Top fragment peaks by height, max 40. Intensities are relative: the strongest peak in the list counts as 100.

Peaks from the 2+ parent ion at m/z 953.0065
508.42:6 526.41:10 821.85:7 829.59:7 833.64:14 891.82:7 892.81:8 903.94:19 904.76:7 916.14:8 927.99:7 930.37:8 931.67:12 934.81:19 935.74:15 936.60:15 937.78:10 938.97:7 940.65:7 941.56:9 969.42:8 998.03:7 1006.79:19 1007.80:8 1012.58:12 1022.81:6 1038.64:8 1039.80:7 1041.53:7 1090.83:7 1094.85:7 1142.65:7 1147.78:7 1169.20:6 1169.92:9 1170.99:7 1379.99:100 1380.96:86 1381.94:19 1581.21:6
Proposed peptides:
- VPESLPLYDILNEFQK, high
Modified residues: none
Formula: C89H137N19O27
Calculated monoisotopic mass: 1903.9931 Da
Error: +2.8 ppm
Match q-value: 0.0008
Order not fixed by the main ion series: P2-L5, P6-L7, I10-K16
Annotated peaks: 891.82 y7, 1006.79 y8, 1169.92 y9, 1379.99 y11, 903.94 y15++, 526.41 b5, 508.42 b5-H2O, 1007.80 y8 iso1, 1170.99 y9 iso1, 1380.96 y11 iso1

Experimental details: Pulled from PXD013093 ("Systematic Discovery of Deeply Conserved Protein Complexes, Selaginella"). Origin (species): Selaginella moellendorffii. Recorded for this sample: run type: fraction series; material: green tissue; extract: native protein extract, size exclusion chromatography; fraction: SEC fraction 04. Enzyme used for proteolysis: trypsin. The instrument in this experiment was Orbitrap Fusion Lumos. Low-resolution MS/MS; allow 0.5 m/z on fragment masses.